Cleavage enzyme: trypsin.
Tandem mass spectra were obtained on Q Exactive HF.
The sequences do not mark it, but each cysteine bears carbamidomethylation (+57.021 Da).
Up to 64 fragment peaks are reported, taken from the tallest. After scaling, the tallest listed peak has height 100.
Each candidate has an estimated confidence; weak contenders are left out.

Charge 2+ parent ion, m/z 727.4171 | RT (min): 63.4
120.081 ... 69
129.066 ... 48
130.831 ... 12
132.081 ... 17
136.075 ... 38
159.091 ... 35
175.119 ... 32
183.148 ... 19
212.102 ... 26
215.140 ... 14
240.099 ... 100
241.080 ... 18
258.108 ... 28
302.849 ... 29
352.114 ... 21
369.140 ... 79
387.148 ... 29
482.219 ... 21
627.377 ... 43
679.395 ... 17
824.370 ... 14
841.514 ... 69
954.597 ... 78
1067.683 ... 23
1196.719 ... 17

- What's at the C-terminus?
  The residue is arginine (R).

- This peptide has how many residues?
  The peptide is 12 residues long.

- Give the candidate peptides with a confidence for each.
  EQEIIITPELLR, probability 0.99

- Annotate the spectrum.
  240.099 b2-H2O, 369.140 b3-H2O, 954.597 y8, 841.514 y7, 627.377 y5, 175.119 y1, 387.148 b3, 258.108 b2, 1067.683 y9, 482.219 b4-H2O, 241.080 b2-NH3, 1196.719 y10, 215.140 internal IT